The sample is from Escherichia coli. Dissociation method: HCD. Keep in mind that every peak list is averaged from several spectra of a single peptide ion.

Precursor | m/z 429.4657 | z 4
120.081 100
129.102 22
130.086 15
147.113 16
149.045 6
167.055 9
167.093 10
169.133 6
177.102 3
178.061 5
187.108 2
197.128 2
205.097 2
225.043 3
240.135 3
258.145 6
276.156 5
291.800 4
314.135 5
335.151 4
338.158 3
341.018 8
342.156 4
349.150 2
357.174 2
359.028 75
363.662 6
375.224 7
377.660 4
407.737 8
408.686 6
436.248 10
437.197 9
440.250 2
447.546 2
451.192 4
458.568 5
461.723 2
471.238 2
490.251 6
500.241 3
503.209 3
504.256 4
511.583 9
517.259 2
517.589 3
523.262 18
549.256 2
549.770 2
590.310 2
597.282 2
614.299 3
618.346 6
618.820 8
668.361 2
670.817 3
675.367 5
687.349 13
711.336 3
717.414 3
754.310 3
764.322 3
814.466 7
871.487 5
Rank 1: FGHHGGNH[Carbamidomethyl]PVKDVEK
Conf.: uncertain
Could also be: FGHH[Carbamidomethyl]GGNHPVKDVEK [uncertain]
Protein match: Carbamoyl phosphate synthase small chain (carA, P0A6F1) | Residues: 288-302 | Organism: Escherichia coli
Marked peaks (top candidate):
120.081 100 immonium F
129.102 22 y1-H2O
130.086 15 y1-NH3
147.113 16 y1
149.045 6 ?
167.055 9 ?
167.093 10 ?
169.133 6 internal PV-CO
177.102 3 a2
178.061 5 ?
187.108 2 ?
197.128 2 internal PV
205.097 2 b2
225.043 3 ?
240.135 3 ?
258.145 6 y2-H2O
276.156 5 y2
291.800 4 ?
314.135 5 ?
335.151 4 ?
338.158 3 ?
341.018 8 ?
342.156 4 b3
349.150 2 ?
357.174 2 ?
359.028 75 ?
363.662 6 ?
375.224 7 y3
377.660 4 ?
407.737 8 y7++
408.686 6 ?
436.248 10 ?
437.197 9 ?
440.250 2 internal PVKD
447.546 2 b12+++
451.192 4 b8++
458.568 5 y12+++
461.723 2 ?
471.238 2 ?
490.251 6 y4
500.241 3 ?
503.209 3 ?
504.256 4 y13+++
511.583 9 ?
517.259 2 ?
517.589 3 ?
523.262 18 y14+++
549.256 2 b10++
549.770 2 ?
590.310 2 y10++
597.282 2 ?
614.299 3 ?
618.346 6 y5
618.820 8 y11++
668.361 2 internal PVKDVE
670.817 3 b12++
675.367 5 ?
687.349 13 y12++
711.336 3 ?
717.414 3 y6
754.310 3 ?
764.322 3 ?
814.466 7 y7
871.487 5 ?